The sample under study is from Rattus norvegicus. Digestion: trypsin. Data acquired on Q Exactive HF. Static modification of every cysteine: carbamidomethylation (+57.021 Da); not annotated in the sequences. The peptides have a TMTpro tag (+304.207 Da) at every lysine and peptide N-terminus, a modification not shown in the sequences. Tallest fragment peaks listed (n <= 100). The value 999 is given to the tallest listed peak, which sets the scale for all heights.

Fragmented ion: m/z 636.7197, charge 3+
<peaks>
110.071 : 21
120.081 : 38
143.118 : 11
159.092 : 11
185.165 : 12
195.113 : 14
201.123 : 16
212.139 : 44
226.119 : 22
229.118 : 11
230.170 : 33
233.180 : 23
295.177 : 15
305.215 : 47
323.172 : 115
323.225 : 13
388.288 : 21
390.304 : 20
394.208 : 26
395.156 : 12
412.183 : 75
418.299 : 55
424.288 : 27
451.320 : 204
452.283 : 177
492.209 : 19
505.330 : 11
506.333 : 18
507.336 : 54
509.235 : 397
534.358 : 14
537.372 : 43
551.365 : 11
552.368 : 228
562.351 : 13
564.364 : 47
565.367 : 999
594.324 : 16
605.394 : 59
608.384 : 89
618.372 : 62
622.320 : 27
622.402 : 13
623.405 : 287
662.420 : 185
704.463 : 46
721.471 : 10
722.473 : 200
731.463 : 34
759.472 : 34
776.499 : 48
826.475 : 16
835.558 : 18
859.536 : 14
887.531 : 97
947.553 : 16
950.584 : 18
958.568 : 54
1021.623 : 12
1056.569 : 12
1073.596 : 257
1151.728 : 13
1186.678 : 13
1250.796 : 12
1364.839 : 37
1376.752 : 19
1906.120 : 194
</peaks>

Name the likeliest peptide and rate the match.
* FLPPQADIVATK | 99%

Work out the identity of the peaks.
y1 451.320
y2 552.368
y3 623.405
y4 722.473
y5 835.558
y6 950.584
y7 1021.623
b1 452.283
b2 565.367
b3 662.420
b4 759.472
b5 887.531
b6 958.568
b7 1073.596
b8 1186.678
y2-H2O 534.358
y3-H2O 605.394
y4-H2O 704.463
b7-NH3 1056.569
a1 424.288
a2 537.372
a5 859.536
int PP 195.113
int DI-CO 201.123
int PQ 226.119
int DI 229.118
int PPQ 323.172
int PPQA 394.208
int PQAD 412.183
int PPQAD 509.235
int PPQADI 622.320
imm. F 120.081
cleaved tag 305.215